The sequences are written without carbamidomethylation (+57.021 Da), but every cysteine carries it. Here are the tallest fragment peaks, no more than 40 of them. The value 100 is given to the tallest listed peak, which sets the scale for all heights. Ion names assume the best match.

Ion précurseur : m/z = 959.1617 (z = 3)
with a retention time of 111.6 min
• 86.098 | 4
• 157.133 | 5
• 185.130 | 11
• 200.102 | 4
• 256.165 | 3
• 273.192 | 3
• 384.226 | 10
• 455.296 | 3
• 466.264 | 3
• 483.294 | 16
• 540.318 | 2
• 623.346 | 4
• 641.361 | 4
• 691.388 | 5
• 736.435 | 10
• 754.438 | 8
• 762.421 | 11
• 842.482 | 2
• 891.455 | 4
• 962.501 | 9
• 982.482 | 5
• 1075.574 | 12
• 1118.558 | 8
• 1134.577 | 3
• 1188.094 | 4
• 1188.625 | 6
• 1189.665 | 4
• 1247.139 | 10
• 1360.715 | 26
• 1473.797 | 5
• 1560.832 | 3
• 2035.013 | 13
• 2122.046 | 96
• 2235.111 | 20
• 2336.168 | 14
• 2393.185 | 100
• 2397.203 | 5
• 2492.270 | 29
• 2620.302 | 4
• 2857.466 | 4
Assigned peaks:
691.388: y(6)
762.421: y(7)
891.455: y(8)
962.501: y(9)
1075.574: y(10)
1360.715: y(13)
1473.797: y(14)
1560.832: y(15)
982.482: y(19)(2+)
2035.013: y(20)
2122.046: y(21)
2235.111: y(22)
2336.168: y(23)
2393.185: y(24)
2492.270: y(25)
2620.302: y(26)
185.130: b(2)
256.165: b(3)
384.226: b(4)
483.294: b(5)
540.318: b(6)
641.361: b(7)
754.438: b(8)
1188.094: y(24)-H2O(2+)
466.264: b(5)-NH3
623.346: b(7)-H2O
736.435: b(8)-H2O
157.133: a(2)
455.296: a(5)
200.102: int AQ
86.098: imm(L/I)
Suggested sequence: AIAQVGTISANSDSSIGDIIAEAMEKVGK
ID confidence: near certain
Theoretical neutral mass: 2874.4645 Da
Bonds covered: 17 of 28
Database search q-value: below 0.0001
Taxon: Pseudomonas fluorescens
Residues whose order the peaks leave open: A1-I2, N11-S14, G17-I19, M24-K29

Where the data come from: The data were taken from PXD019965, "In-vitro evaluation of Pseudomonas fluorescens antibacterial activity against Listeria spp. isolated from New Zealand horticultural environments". Organism: Pseudomonas fluorescens. Sample conditions: material: cells; medium: BHI broth; time: 24 h growth; extract: whole-cell lysate, tryptic digest. Proteolytic enzyme: trypsin. Acquisition was done on TripleTOF 6600.